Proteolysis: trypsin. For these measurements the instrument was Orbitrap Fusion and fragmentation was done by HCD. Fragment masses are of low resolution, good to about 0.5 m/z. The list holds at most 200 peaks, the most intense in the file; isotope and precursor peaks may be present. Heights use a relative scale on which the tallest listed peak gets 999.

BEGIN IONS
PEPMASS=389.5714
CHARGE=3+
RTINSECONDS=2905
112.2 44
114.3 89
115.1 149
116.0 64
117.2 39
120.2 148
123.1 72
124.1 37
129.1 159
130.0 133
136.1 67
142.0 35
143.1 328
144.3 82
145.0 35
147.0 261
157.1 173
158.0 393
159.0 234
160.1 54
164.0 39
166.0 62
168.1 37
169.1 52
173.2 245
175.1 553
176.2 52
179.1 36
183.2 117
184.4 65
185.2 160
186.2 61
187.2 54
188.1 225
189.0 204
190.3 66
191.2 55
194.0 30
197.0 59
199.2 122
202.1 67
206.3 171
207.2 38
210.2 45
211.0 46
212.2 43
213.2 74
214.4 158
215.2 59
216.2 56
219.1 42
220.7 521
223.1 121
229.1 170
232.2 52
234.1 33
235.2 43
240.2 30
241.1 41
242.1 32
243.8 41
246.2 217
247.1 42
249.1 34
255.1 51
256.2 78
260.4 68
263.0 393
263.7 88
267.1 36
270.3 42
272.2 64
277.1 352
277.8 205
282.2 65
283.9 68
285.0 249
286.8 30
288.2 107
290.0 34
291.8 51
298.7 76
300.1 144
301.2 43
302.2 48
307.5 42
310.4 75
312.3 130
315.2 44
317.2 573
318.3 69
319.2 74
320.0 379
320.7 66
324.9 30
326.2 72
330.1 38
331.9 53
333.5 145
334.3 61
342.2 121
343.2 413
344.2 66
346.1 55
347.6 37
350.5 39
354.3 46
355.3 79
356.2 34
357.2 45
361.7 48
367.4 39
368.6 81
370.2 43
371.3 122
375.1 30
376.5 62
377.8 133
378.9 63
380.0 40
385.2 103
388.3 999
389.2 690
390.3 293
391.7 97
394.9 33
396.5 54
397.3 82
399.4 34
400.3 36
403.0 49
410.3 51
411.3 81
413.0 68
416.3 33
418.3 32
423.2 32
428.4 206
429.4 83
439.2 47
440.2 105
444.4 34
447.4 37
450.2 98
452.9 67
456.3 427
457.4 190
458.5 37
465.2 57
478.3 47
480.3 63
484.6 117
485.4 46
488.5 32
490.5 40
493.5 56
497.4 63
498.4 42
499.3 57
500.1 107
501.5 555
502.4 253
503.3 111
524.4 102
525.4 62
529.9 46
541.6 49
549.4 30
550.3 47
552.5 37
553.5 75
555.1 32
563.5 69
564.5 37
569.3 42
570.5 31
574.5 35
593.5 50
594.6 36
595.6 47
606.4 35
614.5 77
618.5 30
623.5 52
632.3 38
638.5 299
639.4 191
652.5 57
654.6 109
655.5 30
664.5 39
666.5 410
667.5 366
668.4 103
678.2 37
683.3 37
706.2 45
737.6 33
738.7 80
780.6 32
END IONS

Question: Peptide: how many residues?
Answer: The peptide has 11 residues.

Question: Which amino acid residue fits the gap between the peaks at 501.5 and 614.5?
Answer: The observed gap, 113.0, agrees with the residue mass of leucine or isoleucine (L/I), 113.1.

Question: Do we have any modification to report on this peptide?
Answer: No, there is none to report.

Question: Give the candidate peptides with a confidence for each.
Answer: ADRIPLLAAAR
Conf.: almost certain

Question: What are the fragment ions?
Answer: 317.2 = y3, 501.5 = y5, 175.1 = y1, 456.3 = b4, 343.2 = b3, 666.5 = b6, 277.1 = b5(2+), 502.4 = y5 iso1, 246.2 = y2, 157.1 = y1-H2O, 614.5 = y6, 553.5 = b5, 413.0 = y8(2+)

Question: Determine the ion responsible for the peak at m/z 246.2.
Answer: The ion at m/z 246.2 is y2, corresponding to the last 2 residues (AR), charge 1+.